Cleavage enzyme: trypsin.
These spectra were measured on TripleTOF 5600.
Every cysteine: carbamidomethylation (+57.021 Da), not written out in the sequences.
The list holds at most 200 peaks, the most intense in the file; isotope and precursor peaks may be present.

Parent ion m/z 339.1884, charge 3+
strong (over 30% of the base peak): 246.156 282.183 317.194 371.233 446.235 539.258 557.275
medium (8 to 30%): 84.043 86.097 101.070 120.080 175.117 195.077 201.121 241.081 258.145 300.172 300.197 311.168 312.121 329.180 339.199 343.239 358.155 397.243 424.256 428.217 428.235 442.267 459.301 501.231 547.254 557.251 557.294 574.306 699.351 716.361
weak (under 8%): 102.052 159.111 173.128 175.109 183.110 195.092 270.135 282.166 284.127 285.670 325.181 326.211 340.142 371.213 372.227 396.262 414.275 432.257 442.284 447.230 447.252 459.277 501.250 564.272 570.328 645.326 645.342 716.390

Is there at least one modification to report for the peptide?
Nope.

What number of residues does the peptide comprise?
The peptide is 10 residues long.

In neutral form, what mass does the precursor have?
Computed: 1014.543 Da. Method: (m/z − 1.00728) × 3.

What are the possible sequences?
LSVAAQEAAR
How sure: 99%

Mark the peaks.
84.04 [imm. E-H2O], 86.10 [imm. L/I], 101.07 [imm. Q], 173.13 [a2], 175.12 [y1], 183.11 [b2-H2O], 201.12 [b2], 246.16 [y2], 258.15 [SVA internal], 282.18 [b3-H2O], 300.17 [y3-NH3], 300.20 [b3], 317.19 [y3], 329.18 [SVAA internal], 371.23 [b4], 424.26 [b5-H2O], 428.22 [y4-H2O], 442.27 [b5], 446.24 [y4], 557.28 [y5-NH3], 570.33 [b6], 574.31 [y5], 645.33 [y6], 699.35 [y7-NH3], 716.36 [y7]